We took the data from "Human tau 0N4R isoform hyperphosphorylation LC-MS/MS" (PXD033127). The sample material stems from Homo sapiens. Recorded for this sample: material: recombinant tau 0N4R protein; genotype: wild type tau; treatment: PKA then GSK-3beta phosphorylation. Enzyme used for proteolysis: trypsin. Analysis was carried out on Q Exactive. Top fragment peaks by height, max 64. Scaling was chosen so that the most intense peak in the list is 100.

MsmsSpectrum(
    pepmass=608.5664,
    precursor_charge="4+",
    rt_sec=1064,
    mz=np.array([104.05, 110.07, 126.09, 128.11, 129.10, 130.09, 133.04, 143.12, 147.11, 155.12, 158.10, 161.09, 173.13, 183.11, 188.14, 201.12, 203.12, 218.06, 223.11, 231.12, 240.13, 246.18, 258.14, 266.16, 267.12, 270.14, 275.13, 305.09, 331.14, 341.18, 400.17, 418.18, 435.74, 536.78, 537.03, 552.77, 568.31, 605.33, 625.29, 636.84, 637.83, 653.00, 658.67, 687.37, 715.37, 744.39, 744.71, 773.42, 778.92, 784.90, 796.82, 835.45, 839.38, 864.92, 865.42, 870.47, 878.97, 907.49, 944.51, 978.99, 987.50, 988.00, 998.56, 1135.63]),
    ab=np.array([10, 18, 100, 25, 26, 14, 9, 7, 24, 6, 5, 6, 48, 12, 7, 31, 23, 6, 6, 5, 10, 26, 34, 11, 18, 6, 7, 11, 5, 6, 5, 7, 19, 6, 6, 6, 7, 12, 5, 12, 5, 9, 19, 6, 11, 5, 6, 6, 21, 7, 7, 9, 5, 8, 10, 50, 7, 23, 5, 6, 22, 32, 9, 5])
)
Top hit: VTSK[+42.0106]C[+57.0215]GSLGNIHHKPGGGQVEVK
Probability: 90%
Could also be: none close
Theoretical neutral mass: 2430.2438 Da; Mass error: -3.0 ppm; Matched intensity: 78%; Cleavages seen: 14 of 22; Measured neutral mass: 2430.236 Da
Ions assigned: Imm-H (110.07), Imm-K(ac)-NH3 (126.09), y1-H2O (129.10), y1-NH3 (130.09), Imm-C(cam) (133.04), Imm-K(ac) (143.12), y1 (147.11), a2 (173.13), b2-H2O (183.11), b2 (201.12), int(C[+57.0215]G) (218.06), int(SK[+42.0106]-H2O) (240.13), y2 (246.18), int(SK[+42.0106]) (258.14), int(HK) (266.16), b3-H2O (270.14), int(HH) (275.13), int(C[+57.0215]GS) (305.09), int(K[+42.0106]C[+57.0215]) (331.14), int(SK[+42.0106]C[+57.0215]-H2O) (400.17), int(SK[+42.0106]C[+57.0215]) (418.18), y9++ (435.74), y20++++ (536.78), y20++++ M+1 (537.03), y11++ (568.31), y18+++ (605.33), y12++ (636.84), y19+++ (658.67), y20+++ (715.37), y21+++ (744.39), y8 (773.42), y15++ (778.92), y16++ (835.45), y9 (870.47), y17++ (878.97), y18++ (907.49), y19-NH3++ (978.99), y19++ (987.50), y19++ M+1 (988.00), y10 (998.56), y11 (1135.63)